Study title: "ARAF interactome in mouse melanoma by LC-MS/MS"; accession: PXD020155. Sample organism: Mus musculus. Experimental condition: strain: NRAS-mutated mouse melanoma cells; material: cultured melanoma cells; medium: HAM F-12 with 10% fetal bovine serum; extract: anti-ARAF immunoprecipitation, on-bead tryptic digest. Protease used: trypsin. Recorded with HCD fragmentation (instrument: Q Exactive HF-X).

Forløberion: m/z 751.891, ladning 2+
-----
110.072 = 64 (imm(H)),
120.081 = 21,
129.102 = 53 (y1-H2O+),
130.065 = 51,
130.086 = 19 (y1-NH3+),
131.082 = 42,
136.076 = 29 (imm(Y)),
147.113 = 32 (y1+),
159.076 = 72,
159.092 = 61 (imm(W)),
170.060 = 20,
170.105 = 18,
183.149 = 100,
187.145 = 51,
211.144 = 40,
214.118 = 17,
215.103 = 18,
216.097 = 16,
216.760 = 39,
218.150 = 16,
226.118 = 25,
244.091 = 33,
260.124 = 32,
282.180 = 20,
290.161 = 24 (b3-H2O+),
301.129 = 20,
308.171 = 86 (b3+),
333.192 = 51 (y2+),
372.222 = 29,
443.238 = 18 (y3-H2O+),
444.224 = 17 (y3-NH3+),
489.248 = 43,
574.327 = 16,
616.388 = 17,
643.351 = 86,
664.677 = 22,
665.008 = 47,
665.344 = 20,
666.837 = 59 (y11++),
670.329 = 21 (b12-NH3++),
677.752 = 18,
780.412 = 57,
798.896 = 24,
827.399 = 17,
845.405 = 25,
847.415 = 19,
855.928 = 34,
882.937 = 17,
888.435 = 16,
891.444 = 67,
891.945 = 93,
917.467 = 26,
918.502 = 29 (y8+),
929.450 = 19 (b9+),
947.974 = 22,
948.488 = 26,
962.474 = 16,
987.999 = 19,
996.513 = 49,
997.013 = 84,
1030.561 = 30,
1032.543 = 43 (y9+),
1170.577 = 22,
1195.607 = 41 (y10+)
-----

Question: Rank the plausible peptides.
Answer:
* AVHYNGSSLLQWK | very strong, 99%